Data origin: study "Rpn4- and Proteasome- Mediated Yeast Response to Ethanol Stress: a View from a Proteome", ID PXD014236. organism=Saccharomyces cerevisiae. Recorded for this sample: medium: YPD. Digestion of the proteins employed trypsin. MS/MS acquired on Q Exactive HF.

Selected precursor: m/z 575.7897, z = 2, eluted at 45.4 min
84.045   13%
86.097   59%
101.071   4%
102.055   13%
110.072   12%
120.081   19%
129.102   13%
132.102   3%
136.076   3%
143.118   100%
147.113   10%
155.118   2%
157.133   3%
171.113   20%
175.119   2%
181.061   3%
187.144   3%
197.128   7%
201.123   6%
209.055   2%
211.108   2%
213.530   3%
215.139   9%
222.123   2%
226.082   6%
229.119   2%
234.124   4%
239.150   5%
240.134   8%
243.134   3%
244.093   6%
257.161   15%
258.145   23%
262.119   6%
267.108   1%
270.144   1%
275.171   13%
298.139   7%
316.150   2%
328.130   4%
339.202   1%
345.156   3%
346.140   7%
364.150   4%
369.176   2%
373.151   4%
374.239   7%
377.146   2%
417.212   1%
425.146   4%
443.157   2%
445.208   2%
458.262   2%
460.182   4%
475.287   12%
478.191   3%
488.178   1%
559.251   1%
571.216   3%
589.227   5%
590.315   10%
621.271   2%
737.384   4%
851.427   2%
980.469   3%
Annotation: 147.113 -> y1+, 275.171 -> y2+, 374.239 -> y3+, 475.287 -> y4+, 590.315 -> y5+, 737.384 -> y6+, 851.427 -> y7+, 980.469 -> y8+, 171.113 -> b2+, 129.102 -> y1-H2O+, 257.161 -> y2-H2O+, 258.145 -> y2-NH3+, 458.262 -> y4-NH3+, 417.212 -> y7-H2O++, 143.118 -> a2+, 201.123 -> internal-TV, 215.139 -> internal-IE-CO, 226.082 -> internal-EN-H2O, 234.124 -> internal-NF-CO, 243.134 -> internal-IE, 244.093 -> internal-EN, 262.119 -> internal-NF, 298.139 -> internal-DTV-H2O, 316.150 -> internal-DTV, 346.140 -> internal-FDT-H2O, 364.150 -> internal-FDT, 377.146 -> internal-NFD, 478.191 -> internal-NFDT, 84.045 -> Imm-E-H2O, 86.097 -> Imm-L/I, 101.071 -> Imm-Q, 102.055 -> Imm-E, 120.081 -> Imm-F
Top hit: GIENFDTVQK
Probability correct: 99%
PTMs: none; Molecular formula: C50H79N13O18; Monoisotopic mass: 1149.5666 Da; Error: -1.5 ppm; Explained intensity: 80%; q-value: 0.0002; From protein: D-2-hydroxyglutarate--pyruvate transhydrogenase DLD3 (DLD3, P39976); Location: 253-262; Observed mass: 1149.565 Da; Termini: one end was not made by the enzyme; Order not fixed by the main ion series: G1-I2